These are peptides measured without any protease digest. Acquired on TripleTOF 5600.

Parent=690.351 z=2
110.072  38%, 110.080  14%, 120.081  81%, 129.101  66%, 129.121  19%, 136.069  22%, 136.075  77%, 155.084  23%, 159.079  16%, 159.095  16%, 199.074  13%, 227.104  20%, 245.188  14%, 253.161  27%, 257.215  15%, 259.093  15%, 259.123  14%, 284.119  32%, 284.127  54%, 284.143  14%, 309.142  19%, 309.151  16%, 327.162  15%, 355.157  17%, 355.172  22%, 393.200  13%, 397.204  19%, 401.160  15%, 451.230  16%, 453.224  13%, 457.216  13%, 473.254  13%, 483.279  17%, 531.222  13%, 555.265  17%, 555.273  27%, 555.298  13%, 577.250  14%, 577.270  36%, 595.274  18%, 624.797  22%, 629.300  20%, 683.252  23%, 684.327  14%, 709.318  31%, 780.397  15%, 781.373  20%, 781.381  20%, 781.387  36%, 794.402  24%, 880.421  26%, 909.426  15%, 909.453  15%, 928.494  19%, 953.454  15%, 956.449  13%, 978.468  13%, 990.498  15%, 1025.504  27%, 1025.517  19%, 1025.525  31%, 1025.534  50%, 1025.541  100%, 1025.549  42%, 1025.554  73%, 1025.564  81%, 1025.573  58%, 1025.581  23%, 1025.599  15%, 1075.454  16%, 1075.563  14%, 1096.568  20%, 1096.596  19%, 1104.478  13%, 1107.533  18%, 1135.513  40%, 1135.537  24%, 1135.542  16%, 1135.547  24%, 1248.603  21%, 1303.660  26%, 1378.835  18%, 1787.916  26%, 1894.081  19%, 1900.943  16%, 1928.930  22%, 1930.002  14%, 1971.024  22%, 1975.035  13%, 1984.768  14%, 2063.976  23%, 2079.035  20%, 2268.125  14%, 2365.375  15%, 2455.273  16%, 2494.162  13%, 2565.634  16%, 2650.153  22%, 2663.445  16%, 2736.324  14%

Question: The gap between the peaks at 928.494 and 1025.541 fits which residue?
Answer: The two peaks differ by 97.047; this matches proline (P), residue mass 97.053.

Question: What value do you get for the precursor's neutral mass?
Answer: 1378.687 Da, calculated as (m/z − 1.00728) × 2.

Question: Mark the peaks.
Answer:
mz,ion
245.188,y2+ +LL
928.494,y7+
1025.541,y8+ +P
1096.568,y9+ +A
155.084,b2+ +GP
284.127,b3+ +E
355.157,b4+ +A
794.402,b7+ +PWR
909.426,b8+ +D
1135.513,b10+ +PE
1248.603,b11+ +L
624.797,b11++
327.162,a4+
1107.533,a10+

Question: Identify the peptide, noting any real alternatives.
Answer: GPEAPWRDPELL (0.99)

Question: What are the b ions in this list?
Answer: b2, b3, b4, b7, b8, b10 and b11.